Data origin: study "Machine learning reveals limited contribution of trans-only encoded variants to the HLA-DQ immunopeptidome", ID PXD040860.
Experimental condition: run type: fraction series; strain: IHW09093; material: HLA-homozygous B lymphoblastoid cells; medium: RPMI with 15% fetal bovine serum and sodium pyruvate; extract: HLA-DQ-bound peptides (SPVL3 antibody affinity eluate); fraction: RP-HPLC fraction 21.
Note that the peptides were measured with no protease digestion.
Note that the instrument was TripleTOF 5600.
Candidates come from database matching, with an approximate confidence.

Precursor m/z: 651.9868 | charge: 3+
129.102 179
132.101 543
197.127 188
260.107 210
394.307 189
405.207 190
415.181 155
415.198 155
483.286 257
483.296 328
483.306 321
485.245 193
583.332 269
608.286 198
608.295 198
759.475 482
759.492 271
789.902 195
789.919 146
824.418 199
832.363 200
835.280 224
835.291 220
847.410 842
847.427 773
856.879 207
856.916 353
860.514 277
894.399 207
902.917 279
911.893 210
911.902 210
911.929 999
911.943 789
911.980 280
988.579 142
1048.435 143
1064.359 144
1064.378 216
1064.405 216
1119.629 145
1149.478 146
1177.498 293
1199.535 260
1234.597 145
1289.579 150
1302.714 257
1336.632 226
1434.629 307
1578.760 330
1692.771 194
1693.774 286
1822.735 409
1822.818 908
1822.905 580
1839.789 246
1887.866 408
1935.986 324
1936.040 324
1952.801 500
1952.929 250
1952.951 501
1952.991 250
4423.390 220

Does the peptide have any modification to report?
Modifications to report: none.

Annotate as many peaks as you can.
y1 +I = 132.101, y14^2 = 856.916, b3 +IQY = 405.207, b6 +KIL = 759.475, b7 +T = 860.514, b8 +Q = 988.579, b13 = 1578.760, b13^2 = 789.902, b14 +D = 1693.774, b14^2 = 847.410, b15 +E = 1822.818, b15^2 = 911.929, y10-H2O = 1177.498, b15-H2O^2 = 902.917

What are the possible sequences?
IQYKILTQKEDDCDEI (0.99)

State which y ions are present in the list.
y1 and y14.

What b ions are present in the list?
b3, b6, b7, b8, b13, b14 and b15.

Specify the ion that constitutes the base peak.
The identity of the m/z 911.929 peak is b15^2: the first 15 residues (IQYKILTQKEDDCDE), charge 2+.